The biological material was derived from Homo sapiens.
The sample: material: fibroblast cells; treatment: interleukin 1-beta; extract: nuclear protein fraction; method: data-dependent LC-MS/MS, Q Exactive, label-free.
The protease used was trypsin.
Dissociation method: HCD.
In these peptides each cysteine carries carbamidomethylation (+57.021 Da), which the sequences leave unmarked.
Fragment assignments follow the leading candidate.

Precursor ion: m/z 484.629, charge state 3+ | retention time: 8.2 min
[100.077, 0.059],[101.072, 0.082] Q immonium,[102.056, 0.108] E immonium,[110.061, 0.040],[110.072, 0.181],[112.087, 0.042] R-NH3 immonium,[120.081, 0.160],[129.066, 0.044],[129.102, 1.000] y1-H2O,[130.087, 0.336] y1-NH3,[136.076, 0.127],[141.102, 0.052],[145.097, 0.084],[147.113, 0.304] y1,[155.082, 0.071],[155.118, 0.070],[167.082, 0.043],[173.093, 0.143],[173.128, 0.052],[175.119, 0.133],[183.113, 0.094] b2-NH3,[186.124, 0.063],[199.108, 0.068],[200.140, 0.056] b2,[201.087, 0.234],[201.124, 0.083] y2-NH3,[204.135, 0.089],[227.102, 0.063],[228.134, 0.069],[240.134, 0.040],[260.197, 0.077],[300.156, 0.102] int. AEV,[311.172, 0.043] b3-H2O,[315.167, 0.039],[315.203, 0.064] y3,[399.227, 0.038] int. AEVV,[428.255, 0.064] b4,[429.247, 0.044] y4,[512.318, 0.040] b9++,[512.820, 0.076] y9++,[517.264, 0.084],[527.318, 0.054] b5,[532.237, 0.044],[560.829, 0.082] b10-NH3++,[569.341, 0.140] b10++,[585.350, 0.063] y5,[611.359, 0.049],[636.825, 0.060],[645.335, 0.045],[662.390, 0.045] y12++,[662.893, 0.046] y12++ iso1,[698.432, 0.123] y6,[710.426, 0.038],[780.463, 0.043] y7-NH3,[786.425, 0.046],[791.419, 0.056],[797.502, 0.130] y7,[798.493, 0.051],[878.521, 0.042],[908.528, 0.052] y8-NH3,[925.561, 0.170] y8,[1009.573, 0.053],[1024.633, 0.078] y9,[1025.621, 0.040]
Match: KAEVVQVIRNPAK
Certainty: very high, 99%
Also possible: nothing close
Modified residues: none | Elemental formula: C64H114N20O18 | Backbone bonds with an ion: 10 of 12 | Species: Homo sapiens | Precursor neutral mass: 1450.865 Da | Order not fixed by the main ion series: E3-V4, P11-A12